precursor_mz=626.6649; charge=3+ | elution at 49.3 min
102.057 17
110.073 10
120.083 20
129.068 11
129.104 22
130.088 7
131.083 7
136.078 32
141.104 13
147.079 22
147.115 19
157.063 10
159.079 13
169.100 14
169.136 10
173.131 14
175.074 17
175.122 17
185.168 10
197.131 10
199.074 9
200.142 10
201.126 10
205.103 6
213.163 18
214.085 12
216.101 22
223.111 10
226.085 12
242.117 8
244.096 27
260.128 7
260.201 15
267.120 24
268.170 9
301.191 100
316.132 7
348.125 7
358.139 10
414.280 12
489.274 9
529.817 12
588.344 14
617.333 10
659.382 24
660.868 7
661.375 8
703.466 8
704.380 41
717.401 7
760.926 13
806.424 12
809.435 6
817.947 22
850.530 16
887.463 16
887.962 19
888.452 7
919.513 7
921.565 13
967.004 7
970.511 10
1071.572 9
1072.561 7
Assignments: y_1 +R (175.122), y_7 (850.530), y_8 +A (921.565), y_9²⁺ +H (529.817), y_11²⁺ +FD (660.868), y_12²⁺ +S (704.380), y_13²⁺ +I (760.926), y_14²⁺ +N (817.947), b_2 +NE (244.096), b_3 +N (358.139), y_3-NH3²⁺ (200.142), y_14-NH3²⁺ (809.435), b_2-H2O (226.085), a_2 (216.101), imm. E (102.057), imm. H (110.073), imm. F (120.083), y_11²⁺ M+1 (661.375)
Sequence: NENISFDHAFTSVLKR (99%)
PTMs: none | Calculated monoisotopic mass: 1876.9432 Da | Error: +15.8 ppm | Intensity explained: 30% | Bonds covered: 8 of 15 | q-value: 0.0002 | From protein: 2,3-bisphosphoglycerate-dependent phosphoglycerate mutase (gpmA, A0A1D2LKI9) | Residues: 44-59 | Precursor neutral mass: 1876.973 Da | Residues the ladder does not order: N1-E2, F6-D7, F10-K15

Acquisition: Sample details: material: bacterial cells; medium: meat simulation medium; time: exponential growth phase. Digest: trypsin. For these measurements the instrument was Q Exactive HF-X and fragmentation was done by HCD.